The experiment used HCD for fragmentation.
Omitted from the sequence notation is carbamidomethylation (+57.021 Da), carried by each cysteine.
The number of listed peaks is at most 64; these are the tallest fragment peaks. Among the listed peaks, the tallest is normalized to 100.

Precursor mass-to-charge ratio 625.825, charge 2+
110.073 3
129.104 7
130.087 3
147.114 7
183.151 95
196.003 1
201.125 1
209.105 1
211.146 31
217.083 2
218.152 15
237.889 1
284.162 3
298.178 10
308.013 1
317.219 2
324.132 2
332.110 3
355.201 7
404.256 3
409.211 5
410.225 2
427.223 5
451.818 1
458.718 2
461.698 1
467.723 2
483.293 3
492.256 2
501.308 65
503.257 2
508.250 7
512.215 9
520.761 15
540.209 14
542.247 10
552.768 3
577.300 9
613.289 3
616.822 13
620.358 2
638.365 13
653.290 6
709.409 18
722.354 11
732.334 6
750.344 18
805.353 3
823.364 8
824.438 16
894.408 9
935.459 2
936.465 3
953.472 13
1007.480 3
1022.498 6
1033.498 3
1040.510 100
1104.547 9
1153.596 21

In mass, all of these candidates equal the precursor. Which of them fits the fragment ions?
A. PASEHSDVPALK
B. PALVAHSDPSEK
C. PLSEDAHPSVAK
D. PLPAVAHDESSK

Final answer: C, PLSEDAHPSVAK. b and y ions matched in the spectrum: 6 for A, 5 for B, 24 for C and 8 for D.

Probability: 99%
Labelled peaks: {"H immonium": 110.073, "y1-18": 129.104, "y1-17": 130.087, "y1": 147.114, "a2": 183.151, "y2-17": 201.125, "AH internal": 209.105, "b2": 211.146, "SE internal": 217.083, "y2": 218.152, "PSV internal": 284.162, "b3": 298.178, "y3": 317.219, "DAH internal": 324.132, "SED internal": 332.110, "y7^2+": 355.201, "y4": 404.256, "b4-18": 409.211, "b4": 427.223, "b9-18^2+": 458.718, "b9^2+": 467.723, "y5-18": 483.293, "y5": 501.308, "b10-18^2+": 508.250, "y10^2+": 520.761, "b5": 542.247, "b11^2+": 552.768, "y11^2+": 577.300, "b6": 613.289, "precursor-18^2+": 616.822, "y6-18": 620.358, "y6": 638.365, "y7": 709.409, "a7": 722.354, "b7-18": 732.334, "b7": 750.344, "y8": 824.438, "y9-18": 935.459, "y9-17": 936.465, "y9": 953.472, "y10-18": 1022.498, "b10": 1033.498, "y10": 1040.510, "b11": 1104.547, "y11": 1153.596}